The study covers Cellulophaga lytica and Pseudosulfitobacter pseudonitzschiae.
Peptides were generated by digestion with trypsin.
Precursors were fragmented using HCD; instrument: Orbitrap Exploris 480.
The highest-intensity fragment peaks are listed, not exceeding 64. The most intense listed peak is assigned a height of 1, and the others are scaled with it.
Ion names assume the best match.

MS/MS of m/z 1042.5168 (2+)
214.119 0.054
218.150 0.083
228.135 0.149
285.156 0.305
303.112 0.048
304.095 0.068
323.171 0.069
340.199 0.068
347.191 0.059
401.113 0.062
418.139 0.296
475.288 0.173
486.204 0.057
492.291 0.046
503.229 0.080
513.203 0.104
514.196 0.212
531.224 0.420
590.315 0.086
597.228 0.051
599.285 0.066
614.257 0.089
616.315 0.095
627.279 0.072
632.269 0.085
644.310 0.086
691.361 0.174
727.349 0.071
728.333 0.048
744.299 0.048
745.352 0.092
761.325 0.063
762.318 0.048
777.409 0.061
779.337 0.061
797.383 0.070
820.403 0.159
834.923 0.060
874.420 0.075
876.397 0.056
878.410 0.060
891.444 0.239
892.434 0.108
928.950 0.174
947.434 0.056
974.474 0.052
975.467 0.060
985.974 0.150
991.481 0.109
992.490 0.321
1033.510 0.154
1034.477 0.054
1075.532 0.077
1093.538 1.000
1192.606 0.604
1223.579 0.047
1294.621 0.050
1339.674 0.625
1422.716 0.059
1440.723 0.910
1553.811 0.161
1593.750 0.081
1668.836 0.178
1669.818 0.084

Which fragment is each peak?
y2: 218.150
b2: 228.135
b3: 285.156
internal NGM: 303.112
internal GMD: 304.095
y3: 347.191
internal NGMD: 418.139
y4: 475.288
a5: 503.229
b5-NH3: 514.196
b5: 531.224
y5: 590.315
a6: 616.315
b6-NH3: 627.279
b6: 644.310
y6: 691.361
b7-H2O: 727.349
b7-NH3: 728.333
b7: 745.352
y14^2+: 777.409
y7: 820.403
y15^2+: 834.923
b8-H2O: 874.420
y8: 891.444
y17^2+: 928.950
b9-NH3: 974.474
y9-NH3: 975.467
y18^2+: 985.974
y9: 992.490
precursor-H2O^2+: 1033.510
y10: 1093.538
y11: 1192.606
y12: 1339.674
y13-H2O: 1422.716
y13: 1440.723
y14: 1553.811
y15: 1668.836

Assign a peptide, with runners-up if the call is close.
INGMDITFVTTAETDKEAK
Match probability: 99%

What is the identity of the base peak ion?
m/z: 1093.538 | Ion: y10 | Description: the last 10 residues (TTAETDKEAK), charge 1+